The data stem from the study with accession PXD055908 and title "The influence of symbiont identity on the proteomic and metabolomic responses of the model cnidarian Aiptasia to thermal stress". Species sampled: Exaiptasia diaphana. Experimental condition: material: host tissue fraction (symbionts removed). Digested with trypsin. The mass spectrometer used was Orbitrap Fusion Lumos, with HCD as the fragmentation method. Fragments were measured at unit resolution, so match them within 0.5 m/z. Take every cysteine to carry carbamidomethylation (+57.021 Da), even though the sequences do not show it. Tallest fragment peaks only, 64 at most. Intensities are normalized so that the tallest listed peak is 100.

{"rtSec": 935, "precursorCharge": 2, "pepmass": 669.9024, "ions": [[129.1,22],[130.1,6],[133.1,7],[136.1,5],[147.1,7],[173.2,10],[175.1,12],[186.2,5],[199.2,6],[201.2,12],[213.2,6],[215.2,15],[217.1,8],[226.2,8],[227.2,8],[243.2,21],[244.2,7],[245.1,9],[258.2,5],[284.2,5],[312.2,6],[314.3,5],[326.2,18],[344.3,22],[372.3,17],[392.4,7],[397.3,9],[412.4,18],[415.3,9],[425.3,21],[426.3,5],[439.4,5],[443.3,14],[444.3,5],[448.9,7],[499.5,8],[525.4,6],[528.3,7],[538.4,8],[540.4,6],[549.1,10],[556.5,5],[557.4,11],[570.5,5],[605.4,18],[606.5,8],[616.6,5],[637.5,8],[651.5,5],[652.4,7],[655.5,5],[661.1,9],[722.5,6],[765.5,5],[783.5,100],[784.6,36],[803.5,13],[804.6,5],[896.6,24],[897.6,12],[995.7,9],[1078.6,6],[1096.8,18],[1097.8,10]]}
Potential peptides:
1. LETVIPEGKPKK | 99%
Modifications: none; Elemental formula: C61H107N15O18; Calculated monoisotopic mass: 1337.7919 Da; Matched intensity: 65%; Backbone bonds with an ion: 7 of 11; Observed mass: 1337.790 Da
Peaks accounted for: 129.1 -> y1-H2O, 147.1 -> y1, 215.2 -> a2, 226.2 -> b2-NH3, 243.2 -> b2, 258.2 -> y2-NH3, 326.2 -> b3-H2O, 344.3 -> b3, 372.3 -> y3, 392.4 -> y7(2+), 415.3 -> a4, 425.3 -> b4-H2O, 426.3 -> b4-H2O 13C, 443.3 -> b4, 444.3 -> b4 13C, 448.9 -> y8(2+), 528.3 -> a5, 538.4 -> b5-H2O, 540.4 -> y5-NH3, 549.1 -> y10(2+), 556.5 -> b5, 557.4 -> y5, 661.1 -> precursor-H2O(2+), 783.5 -> y7, 784.6 -> y7 13C, 896.6 -> y8, 897.6 -> y8 13C, 995.7 -> y9, 1096.8 -> y10, 1097.8 -> y10 13C